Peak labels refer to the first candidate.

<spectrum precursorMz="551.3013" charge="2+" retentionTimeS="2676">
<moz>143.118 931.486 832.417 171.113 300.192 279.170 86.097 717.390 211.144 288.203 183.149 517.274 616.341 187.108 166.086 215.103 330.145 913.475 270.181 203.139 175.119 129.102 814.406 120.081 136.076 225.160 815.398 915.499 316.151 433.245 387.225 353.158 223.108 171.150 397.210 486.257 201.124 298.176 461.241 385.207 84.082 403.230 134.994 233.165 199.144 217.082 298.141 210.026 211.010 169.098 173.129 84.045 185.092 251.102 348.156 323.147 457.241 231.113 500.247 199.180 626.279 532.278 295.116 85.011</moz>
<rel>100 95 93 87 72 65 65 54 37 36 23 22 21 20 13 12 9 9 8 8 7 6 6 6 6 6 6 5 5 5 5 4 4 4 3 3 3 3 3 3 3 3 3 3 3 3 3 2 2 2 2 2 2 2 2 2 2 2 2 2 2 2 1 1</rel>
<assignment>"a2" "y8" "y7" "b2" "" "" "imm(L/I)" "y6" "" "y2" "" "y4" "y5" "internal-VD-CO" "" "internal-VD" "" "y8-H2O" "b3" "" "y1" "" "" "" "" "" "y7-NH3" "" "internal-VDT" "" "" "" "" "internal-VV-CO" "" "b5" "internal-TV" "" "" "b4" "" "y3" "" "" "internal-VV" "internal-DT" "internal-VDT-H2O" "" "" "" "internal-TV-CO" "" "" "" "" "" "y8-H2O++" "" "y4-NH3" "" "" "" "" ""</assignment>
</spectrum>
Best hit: AVVDTVNDLR - 0.99
Theoretical neutral mass: 1100.5826 Da
Precursor mass error: +5.0 ppm
Matched intensity: 67%
Neutral mass: 1100.588 Da
Residues the ladder does not order: A1-V2

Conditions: Sample origin: Tenebrio molitor. CNS tissue extracts, partly reduced, carbamidomethylated and digested with Lys-C and trypsin; desalted on SDB-RPS StageTips; nanoLC on in-house 50 cm C18 column (formic acid/acetonitrile gradient) coupled to Q Exactive Plus. Was there a digestion step? No, the peptides were measured without protease treatment.